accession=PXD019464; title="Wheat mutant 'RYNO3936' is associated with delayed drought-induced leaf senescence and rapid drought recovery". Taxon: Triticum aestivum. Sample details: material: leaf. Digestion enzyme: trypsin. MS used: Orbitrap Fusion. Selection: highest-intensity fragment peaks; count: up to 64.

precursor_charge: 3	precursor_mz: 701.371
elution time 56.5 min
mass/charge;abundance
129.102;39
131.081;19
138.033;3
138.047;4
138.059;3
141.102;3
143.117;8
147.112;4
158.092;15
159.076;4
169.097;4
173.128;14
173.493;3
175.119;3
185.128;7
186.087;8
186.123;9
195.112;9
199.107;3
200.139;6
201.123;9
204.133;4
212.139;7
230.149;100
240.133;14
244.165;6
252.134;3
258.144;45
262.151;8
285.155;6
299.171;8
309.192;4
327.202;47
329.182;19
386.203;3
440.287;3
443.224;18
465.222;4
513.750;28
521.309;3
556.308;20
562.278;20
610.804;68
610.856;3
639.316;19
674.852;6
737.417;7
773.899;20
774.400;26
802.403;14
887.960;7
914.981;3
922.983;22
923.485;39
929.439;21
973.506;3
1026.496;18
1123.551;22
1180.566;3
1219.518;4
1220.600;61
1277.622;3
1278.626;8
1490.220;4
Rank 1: [Carbamidomethyl]-TVANLPTKPPPPGQAANESR, probability 0.90
Chemical formula: C90H148N28O30 | Backbone bonds with an ion: 12 of 19 | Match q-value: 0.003 | Order not fixed by the main ion series: P6-T7, P12-E18
Marked peaks: 131.08: a1+ | 158.09: y1-NH3+ | 159.08: b1+ | 175.12: y1+ | 186.09: internal AN | 195.11: internal PP | 199.11: internal PT | 230.15: a2+ | 240.13: b2-H2O+ | 252.13: internal PPG | 258.14: b2+ | 262.15: y2+ | 285.16: internal VAN | 299.17: internal ANL | 309.19: internal PTK-H2O | 327.20: internal PTK | 329.18: b3+ | 440.29: internal LPTK | 443.22: b4+ | 465.22: y9++ | 513.75: y10++ | 521.31: internal PTKPP | 556.31: b5+ | 562.28: y11++ | 610.80: y12++ | 674.85: y13++ | 773.90: y15++ | 774.40: y15++ M+1 | 922.98: y18++ | 923.49: y18++ M+1 | 929.44: y9+ | 1026.50: y10+ | 1123.55: y11+ | 1220.60: y12+